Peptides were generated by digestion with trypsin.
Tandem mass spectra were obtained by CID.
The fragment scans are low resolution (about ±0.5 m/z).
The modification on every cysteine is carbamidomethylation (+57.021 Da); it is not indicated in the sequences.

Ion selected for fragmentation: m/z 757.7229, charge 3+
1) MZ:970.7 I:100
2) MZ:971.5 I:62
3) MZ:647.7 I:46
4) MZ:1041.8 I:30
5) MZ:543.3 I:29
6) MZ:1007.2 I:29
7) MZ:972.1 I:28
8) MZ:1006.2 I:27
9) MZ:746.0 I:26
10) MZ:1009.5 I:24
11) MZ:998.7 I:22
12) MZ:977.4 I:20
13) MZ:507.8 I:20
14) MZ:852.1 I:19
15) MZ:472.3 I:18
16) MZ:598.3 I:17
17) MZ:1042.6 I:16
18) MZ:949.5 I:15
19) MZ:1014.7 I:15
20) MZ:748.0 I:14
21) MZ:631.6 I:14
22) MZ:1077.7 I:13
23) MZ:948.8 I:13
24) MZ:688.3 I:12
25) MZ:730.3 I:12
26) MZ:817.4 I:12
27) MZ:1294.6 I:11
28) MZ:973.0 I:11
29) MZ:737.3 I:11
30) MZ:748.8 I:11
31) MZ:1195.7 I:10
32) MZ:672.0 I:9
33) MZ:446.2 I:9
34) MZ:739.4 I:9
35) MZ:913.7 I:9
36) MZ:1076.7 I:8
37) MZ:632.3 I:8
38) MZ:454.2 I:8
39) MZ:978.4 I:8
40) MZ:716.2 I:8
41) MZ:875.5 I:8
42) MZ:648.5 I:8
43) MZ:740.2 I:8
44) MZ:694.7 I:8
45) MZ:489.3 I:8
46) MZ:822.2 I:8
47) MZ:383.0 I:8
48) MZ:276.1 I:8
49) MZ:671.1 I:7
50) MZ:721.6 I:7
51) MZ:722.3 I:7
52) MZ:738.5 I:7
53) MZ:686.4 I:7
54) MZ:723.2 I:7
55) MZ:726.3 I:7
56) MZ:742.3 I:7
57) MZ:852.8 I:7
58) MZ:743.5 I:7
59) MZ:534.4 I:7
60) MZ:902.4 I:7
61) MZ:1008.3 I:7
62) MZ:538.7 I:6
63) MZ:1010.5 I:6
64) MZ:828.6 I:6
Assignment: LINQVAQEIWVCENQAVTR - 90%
Modifications: only the fixed ones
Chemical formula: C98H159N29O31S
Theoretical neutral mass: 2270.1478 Da
Intensity explained: 28%
Matched peaks: y2 = 276.1; y4 = 446.2; y8++ = 489.3; y9++ = 538.7; b10++ = 598.3; y10++ = 631.6; b11++ = 647.7; y6 = 688.3; a7 = 739.4; y7 = 817.4; b15++ = 913.7; b16++ = 949.5; y8 = 977.4; y8 isotope = 978.4; b17++ = 998.7; b9 = 1009.5; b9 isotope = 1010.5; b10 = 1195.7; b11 = 1294.6